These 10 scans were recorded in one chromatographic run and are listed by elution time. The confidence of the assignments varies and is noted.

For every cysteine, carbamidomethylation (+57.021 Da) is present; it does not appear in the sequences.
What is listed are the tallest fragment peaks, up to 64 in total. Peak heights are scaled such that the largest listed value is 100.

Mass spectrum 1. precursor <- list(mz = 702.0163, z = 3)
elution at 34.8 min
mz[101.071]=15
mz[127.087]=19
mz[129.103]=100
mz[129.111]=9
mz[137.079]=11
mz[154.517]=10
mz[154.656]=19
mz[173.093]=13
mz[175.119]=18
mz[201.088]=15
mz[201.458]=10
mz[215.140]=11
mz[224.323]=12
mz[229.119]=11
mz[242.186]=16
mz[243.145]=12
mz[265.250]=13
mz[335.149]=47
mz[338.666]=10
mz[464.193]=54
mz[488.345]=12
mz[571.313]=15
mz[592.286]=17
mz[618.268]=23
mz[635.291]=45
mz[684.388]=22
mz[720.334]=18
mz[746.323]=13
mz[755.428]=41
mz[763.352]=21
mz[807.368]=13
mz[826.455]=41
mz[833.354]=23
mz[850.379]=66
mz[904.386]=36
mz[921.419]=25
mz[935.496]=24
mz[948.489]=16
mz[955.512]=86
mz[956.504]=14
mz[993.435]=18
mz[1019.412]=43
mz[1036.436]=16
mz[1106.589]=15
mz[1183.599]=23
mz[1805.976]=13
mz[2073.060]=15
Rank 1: LKVDDLAAELDASQK(carb)ECR [0.90]
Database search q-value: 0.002
From protein: Myosin heavy chain, muscle (ANN_16030, A0ABQ8SHU0)
Neutral mass: 2103.027 Da
Fragment ions: 101.071 is Q immonium, 173.093 is int AE-CO, 175.119 is y1, 201.088 is int AE, 229.119 is int DL, 242.186 is b2, 335.149 is y2, 464.193 is y3, 571.313 is b5, 618.268 is y4-NH3, 635.291 is y4, 684.388 is b6, 746.323 is y5-NH3, 755.428 is b7, 763.352 is y5, 826.455 is b8, 833.354 is y6-NH3, 850.379 is y6, 904.386 is y7-NH3, 921.419 is y7, 955.512 is b9, 1019.412 is y8-NH3, 1036.436 is y8, 1183.599 is b11

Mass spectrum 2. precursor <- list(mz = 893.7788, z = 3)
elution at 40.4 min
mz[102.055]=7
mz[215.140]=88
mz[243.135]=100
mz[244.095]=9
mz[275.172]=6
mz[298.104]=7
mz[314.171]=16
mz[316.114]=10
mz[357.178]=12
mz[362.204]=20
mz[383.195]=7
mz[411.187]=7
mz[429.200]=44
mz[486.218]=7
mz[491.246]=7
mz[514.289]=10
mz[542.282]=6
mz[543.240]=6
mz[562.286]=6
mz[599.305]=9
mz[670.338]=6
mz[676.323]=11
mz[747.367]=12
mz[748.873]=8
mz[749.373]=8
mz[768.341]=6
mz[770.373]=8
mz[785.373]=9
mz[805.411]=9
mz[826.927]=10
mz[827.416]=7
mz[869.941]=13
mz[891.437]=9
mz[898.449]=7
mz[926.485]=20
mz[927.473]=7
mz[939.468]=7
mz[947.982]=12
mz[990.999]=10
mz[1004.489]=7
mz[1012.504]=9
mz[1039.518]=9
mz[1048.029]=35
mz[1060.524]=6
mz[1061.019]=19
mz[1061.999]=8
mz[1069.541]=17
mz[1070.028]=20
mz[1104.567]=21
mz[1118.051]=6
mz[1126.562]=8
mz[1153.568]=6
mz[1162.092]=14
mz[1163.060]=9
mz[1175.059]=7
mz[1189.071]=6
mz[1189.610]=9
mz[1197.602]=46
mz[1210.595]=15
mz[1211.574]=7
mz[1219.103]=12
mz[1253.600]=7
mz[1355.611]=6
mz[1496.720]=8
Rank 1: no confident match
Neutral mass: 2678.315 Da

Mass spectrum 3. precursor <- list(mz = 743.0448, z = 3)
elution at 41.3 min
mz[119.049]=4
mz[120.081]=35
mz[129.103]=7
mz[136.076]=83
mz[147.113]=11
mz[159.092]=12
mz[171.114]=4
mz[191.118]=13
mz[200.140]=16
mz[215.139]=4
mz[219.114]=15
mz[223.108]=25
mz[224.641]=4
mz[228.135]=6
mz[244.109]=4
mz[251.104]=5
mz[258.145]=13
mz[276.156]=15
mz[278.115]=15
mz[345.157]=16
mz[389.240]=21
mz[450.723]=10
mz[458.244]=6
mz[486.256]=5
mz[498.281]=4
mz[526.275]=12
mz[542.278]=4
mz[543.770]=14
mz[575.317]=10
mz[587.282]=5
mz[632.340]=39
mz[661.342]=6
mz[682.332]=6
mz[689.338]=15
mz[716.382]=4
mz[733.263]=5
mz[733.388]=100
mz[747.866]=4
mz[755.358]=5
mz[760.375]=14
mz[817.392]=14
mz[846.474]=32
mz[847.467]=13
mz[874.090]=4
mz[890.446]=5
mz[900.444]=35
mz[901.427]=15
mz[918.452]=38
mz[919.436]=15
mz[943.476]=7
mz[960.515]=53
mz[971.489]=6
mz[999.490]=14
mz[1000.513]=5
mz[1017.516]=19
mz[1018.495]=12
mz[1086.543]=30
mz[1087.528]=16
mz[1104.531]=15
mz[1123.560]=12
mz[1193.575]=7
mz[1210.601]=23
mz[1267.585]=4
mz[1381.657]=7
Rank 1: FAIGHYAGTVSYNITGWLEK [0.99]
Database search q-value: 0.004
From protein: Myosin heavy chain, muscle (ANN_16030, A0ABQ8SHU0)
Neutral mass: 2226.113 Da
Fragment ions: 120.081 is F immonium, 129.103 is y1-H2O, 136.076 is Y immonium, 147.113 is y1, 159.092 is W immonium, 171.114 is int IG, 191.118 is a2, 200.140 is int NI-CO, 215.139 is int IT, 219.114 is b2, 223.108 is int SY-CO, 228.135 is int NI, 244.109 is int GW, 251.104 is int SY, 258.145 is y2-H2O, 276.156 is y2, 278.115 is int YN, 345.157 is int TGW, 389.240 is y3, 450.723 is b9-H2O 2+, 498.281 is a5, 526.275 is b5, 543.770 is b11-H2O 2+, 575.317 is y4, 632.340 is y5, 661.342 is a6, 682.332 is b13-H2O 2+, 689.338 is b6, 733.388 is y6, 747.866 is b14 2+, 760.375 is b7, 817.392 is b8, 846.474 is y7, 890.446 is a9, 900.444 is b9-H2O, 918.452 is b9, 943.476 is y8-NH3, 960.515 is y8, 999.490 is b10-H2O, 1017.516 is b10, 1086.543 is b11-H2O, 1104.531 is b11, 1123.560 is y9, 1193.575 is y10-NH3, 1210.601 is y10, 1381.657 is b13

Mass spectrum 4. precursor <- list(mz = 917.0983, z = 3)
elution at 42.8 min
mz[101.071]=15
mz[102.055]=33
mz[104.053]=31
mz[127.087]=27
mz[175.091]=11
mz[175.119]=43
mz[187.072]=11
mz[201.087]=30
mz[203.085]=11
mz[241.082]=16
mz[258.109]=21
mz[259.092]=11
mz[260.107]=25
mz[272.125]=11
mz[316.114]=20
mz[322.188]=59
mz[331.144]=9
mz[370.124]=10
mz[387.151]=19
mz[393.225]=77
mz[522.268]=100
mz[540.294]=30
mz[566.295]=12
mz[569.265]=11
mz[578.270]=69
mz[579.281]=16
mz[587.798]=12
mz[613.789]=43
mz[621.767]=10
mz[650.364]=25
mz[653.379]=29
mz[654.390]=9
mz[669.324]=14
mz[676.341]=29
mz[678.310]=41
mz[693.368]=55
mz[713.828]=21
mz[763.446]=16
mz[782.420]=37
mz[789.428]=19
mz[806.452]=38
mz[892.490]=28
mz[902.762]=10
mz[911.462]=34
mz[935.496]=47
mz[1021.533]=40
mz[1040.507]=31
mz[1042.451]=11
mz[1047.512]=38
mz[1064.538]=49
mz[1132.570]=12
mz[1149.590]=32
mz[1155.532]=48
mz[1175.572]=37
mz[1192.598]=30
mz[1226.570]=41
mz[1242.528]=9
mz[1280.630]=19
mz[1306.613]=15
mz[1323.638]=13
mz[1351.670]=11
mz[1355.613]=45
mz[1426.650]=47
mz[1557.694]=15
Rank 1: IAAHFLEEEDAEAMQEELK(carb)EAFR [0.90]
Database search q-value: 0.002
Neutral mass: 2748.273 Da
Fragment ions: 101.071 is Q immonium, 102.055 is E immonium, 104.053 is M immonium, 175.091 is int AM-CO, 175.119 is y1, 187.072 is int DA, 201.087 is int AE, 203.085 is int AM, 241.082 is int EE-H2O, 258.109 is int QE, 259.092 is int EE, 260.107 is int MQ, 272.125 is int AEA, 316.114 is int EDA, 322.188 is y2, 331.144 is int AMQ, 387.151 is int QEE, 393.225 is b4, 522.268 is y4, 540.294 is b5, 569.265 is b10-H2O 2+, 578.270 is b10 2+, 587.798 is y9-H2O 2+, 613.789 is b11 2+, 653.379 is b6, 676.341 is y5-NH3, 678.310 is b12 2+, 693.368 is y5, 713.828 is b13 2+, 782.420 is b7, 789.428 is y6-NH3, 806.452 is y6, 911.462 is b8, 935.496 is y7, 1040.507 is b9, 1047.512 is y8-NH3, 1064.538 is y8, 1155.532 is b10, 1175.572 is y9-NH3, 1192.598 is y9, 1226.570 is b11, 1306.613 is y10-NH3, 1323.638 is y10, 1355.613 is b12, 1426.650 is b13, 1557.694 is b14

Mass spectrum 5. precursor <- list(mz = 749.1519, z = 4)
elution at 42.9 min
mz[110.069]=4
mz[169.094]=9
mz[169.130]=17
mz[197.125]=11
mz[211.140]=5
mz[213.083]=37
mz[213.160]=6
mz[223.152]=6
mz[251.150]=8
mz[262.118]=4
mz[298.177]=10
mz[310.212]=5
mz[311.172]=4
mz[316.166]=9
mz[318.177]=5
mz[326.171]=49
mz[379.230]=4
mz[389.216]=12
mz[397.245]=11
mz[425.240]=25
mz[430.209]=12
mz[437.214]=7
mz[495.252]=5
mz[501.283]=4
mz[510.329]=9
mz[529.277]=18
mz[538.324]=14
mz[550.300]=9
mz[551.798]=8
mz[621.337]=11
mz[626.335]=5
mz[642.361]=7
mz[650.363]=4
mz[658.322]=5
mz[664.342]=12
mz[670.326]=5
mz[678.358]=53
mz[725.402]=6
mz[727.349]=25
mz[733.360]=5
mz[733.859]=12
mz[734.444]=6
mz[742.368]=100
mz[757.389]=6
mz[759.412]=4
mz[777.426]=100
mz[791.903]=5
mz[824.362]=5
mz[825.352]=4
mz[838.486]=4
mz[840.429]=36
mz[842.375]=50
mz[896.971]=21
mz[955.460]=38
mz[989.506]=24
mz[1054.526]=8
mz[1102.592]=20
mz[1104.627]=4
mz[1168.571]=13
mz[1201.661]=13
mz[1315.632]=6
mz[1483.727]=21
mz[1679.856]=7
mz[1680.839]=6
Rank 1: HIADLAGVPDLVLPVPAFNVIN(deam)GGSHAGNK [0.99]
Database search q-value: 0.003
Neutral mass: 2992.578 Da
Fragment ions: 213.160 is int LV, 251.150 is b2, 262.118 is int FN, 310.212 is int VLP, 311.172 is b6 2+, 316.166 is int PAF, 318.177 is y3, 326.171 is int PDL, 389.216 is y4, 425.240 is int VPDL, 430.209 is int PAFN, 437.214 is b4, 495.252 is b10 2+, 529.277 is int PAFNV, 538.324 is int PDLVL, 550.300 is b5, 551.798 is b11 2+, 621.337 is b6, 642.361 is int PAFNVI, 650.363 is a7, 658.322 is y13 2+, 670.326 is y7, 678.358 is b7, 727.349 is y8, 733.360 is y15-H2O 2+, 733.859 is y15-NH3 2+, 742.368 is y15 2+, 759.412 is b8-H2O, 777.426 is b8, 791.903 is y16 2+, 824.362 is y9-H2O, 825.352 is y9-NH3, 840.429 is y17 2+, 842.375 is y9, 896.971 is y18 2+, 955.460 is y10, 989.506 is b10, 1054.526 is y11, 1102.592 is b11, 1168.571 is y12, 1201.661 is b12, 1315.632 is y13, 1483.727 is y15, 1679.856 is y17

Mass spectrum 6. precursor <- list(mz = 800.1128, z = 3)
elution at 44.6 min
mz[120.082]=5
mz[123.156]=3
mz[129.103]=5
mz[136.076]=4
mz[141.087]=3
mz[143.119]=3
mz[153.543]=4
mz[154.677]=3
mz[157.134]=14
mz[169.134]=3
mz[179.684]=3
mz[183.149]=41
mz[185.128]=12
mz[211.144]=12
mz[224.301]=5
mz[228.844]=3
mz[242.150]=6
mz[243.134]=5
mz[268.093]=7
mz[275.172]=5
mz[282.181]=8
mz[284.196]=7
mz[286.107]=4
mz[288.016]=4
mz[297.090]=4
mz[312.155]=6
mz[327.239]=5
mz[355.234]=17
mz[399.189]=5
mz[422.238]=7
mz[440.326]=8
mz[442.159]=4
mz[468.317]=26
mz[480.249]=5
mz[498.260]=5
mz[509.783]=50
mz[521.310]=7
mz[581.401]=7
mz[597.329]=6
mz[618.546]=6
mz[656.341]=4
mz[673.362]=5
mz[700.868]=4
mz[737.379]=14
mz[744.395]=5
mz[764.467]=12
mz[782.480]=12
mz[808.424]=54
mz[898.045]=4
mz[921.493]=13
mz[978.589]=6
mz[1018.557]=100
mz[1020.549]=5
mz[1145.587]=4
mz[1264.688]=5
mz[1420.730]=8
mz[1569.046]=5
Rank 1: ALIGIISNPVN(deam)STVPIASEVFQK [0.90]
Neutral mass: 2397.317 Da
Fragment ions: 120.082 is F immonium, 129.103 is y1-H2O, 157.134 is a2, 183.149 is int PI-CO, 185.128 is b2, 211.144 is int PI, 275.172 is y2, 282.181 is int PIA, 284.196 is int LIG, 312.155 is int PVN(deam), 327.239 is a4, 355.234 is b4, 399.189 is int PVN(deam)S, 422.238 is y3, 440.326 is a5, 468.317 is b5, 509.783 is y9 2+, 521.310 is y4, 581.401 is b6, 737.379 is y6, 764.467 is b8-H2O, 782.480 is b8, 808.424 is y7, 921.493 is y8, 978.589 is b10, 1018.557 is y9, 1264.688 is b13-NH3, 1420.730 is y13

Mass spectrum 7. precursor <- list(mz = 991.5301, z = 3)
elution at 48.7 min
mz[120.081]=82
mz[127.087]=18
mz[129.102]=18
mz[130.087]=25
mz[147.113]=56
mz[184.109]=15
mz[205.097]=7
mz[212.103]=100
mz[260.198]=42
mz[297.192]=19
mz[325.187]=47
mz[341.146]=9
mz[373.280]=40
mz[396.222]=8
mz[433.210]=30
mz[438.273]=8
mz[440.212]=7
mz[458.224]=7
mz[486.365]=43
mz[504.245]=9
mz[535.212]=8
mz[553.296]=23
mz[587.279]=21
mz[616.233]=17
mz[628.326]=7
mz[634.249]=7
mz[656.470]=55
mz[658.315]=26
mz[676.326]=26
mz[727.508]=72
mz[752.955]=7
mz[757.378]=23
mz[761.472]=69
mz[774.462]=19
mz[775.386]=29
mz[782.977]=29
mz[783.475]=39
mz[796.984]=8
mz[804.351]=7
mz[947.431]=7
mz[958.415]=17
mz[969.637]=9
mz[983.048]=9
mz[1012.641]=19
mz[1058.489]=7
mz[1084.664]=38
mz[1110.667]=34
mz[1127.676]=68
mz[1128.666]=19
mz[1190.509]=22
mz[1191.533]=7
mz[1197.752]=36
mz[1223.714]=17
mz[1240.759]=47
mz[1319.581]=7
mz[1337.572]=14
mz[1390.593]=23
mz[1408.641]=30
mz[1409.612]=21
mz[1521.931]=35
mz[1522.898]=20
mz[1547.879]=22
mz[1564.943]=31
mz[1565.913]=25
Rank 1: FGLDATAVGDEGGFAPNILDNK(carb)AGLLLIK [0.90]
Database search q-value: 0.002
Neutral mass: 2971.568 Da
Fragment ions: 120.081 is F immonium, 129.102 is y1-H2O, 130.087 is y1-NH3, 147.113 is y1, 184.109 is int PN-CO, 205.097 is b2, 212.103 is int PN, 260.198 is y2, 325.187 is int PNI, 373.280 is y3, 396.222 is int APNI, 433.210 is b4, 438.273 is int PNIL, 486.365 is y4, 504.245 is b5, 553.296 is int PNILD, 587.279 is b6-H2O, 656.470 is y6, 658.315 is b7-H2O, 676.326 is b7, 727.508 is y7, 757.378 is b8-H2O, 774.462 is y14-NH3 2+, 782.977 is y14 2+, 783.475 is y14 2+ M+1, 1012.641 is y9, 1058.489 is b11-H2O, 1127.676 is y10, 1240.759 is y11, 1319.581 is b14-H2O, 1408.641 is b15, 1564.943 is y14

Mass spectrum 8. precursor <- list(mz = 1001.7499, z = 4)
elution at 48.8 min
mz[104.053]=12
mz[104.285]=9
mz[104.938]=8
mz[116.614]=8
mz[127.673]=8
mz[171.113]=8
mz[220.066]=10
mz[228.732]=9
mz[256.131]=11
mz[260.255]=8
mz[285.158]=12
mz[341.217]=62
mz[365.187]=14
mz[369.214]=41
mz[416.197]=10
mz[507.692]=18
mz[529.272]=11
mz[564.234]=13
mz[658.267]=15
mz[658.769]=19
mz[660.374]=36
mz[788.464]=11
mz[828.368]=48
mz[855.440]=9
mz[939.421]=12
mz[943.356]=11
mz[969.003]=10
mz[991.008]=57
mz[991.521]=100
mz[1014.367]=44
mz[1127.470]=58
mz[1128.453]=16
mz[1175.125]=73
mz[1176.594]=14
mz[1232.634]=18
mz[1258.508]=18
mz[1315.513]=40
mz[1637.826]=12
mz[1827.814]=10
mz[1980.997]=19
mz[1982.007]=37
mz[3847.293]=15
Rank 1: HLDN(deam)MSDEAIMGLNLPTGIPFVYELDESLKPVVSMK [0.75]; or anything else [0.25]
Neutral mass: 4002.970 Da
Fragment ions: 104.053 is M immonium, 171.113 is int GL, 341.217 is int LNL, 365.187 is y3, 369.214 is int LPTG, 507.692 is b9 2+, 564.234 is b10 2+, 658.267 is b12 2+, 658.769 is b12 2+ M+1, 660.374 is y6, 788.464 is y7, 828.368 is b15 2+, 943.356 is b8, 991.008 is y17 2+, 1014.367 is b9, 1127.470 is b10, 1175.125 is y21 2+, 1232.634 is y11, 1258.508 is b11, 1315.513 is b12, 1637.826 is y14, 1980.997 is y17, 1982.007 is y17 M+1

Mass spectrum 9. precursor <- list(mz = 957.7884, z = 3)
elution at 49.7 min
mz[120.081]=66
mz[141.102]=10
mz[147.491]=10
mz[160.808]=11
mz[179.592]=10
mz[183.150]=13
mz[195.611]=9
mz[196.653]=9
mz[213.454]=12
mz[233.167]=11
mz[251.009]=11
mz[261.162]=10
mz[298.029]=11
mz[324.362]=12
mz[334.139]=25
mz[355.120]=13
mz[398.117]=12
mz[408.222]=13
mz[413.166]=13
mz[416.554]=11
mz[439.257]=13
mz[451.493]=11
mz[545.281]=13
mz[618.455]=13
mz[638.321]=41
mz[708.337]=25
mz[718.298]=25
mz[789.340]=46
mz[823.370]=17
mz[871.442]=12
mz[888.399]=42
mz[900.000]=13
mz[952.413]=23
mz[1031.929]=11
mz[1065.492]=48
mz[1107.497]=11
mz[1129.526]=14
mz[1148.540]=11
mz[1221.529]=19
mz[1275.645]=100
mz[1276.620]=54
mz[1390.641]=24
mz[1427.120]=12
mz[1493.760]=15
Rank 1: APDAEAYAVFADLFDPIIEDYHGGFK [0.90]
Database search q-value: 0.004
Neutral mass: 2870.343 Da
Fragment ions: 120.081 is F immonium, 141.102 is a2, 334.139 is int FAD, 408.222 is y4, 413.166 is int PDAE, 545.281 is y5, 638.321 is y11 2+, 708.337 is y6, 718.298 is b7, 789.340 is b8, 823.370 is y7, 888.399 is b9, 952.413 is y8, 1065.492 is y9, 1221.529 is b12, 1275.645 is y11, 1390.641 is y12

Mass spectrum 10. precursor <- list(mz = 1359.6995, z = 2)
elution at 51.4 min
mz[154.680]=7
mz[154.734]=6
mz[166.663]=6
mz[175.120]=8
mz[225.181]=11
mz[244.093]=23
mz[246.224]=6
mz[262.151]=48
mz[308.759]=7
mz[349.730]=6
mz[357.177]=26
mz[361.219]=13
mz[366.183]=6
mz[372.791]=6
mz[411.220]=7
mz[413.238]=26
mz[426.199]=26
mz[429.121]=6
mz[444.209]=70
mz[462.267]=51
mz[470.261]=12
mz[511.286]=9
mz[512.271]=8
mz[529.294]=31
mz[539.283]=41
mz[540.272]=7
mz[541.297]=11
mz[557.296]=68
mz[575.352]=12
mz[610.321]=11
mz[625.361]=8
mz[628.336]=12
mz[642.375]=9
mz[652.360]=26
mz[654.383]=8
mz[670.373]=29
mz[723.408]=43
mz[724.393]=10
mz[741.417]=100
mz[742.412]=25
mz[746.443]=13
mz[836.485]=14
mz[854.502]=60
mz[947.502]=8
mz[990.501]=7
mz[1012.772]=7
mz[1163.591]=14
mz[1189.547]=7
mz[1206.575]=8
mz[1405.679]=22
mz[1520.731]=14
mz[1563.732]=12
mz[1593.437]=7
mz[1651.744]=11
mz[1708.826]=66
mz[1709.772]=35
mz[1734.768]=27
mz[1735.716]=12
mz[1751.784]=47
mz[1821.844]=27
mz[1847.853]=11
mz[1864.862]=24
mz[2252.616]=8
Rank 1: SLQDIIAILGMDELSEEDK(carb)LTVSR [0.40]; or anything else [0.60]
Neutral mass: 2717.384 Da
Fragment ions: 175.120 is y1, 244.093 is int QD, 262.151 is y2, 357.177 is int LQD, 361.219 is y3, 413.238 is int DIIA, 426.199 is b4-H2O, 444.209 is b4, 462.267 is y4, 470.261 is int LQDI, 529.294 is a5, 539.283 is b5-H2O, 540.272 is b5-NH3, 557.296 is b5, 575.352 is y5, 652.360 is b6-H2O, 670.373 is b6, 723.408 is b7-H2O, 724.393 is b7-NH3, 741.417 is b7, 746.443 is y6, 836.485 is b8-H2O, 854.502 is b8, 1189.547 is y10-NH3, 1206.575 is y10, 1563.732 is y13, 1734.768 is y15-NH3, 1751.784 is y15, 1847.853 is y16-NH3, 1864.862 is y16

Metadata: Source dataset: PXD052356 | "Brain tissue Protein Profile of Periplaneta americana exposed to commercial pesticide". The biological material was derived from Periplaneta americana. Experimental condition: material: brain tissue; treatment: commercial pesticide (Laxman Rekha). The digesting enzyme was trypsin. The spectra come from Q Exactive, and fragmentation was by HCD.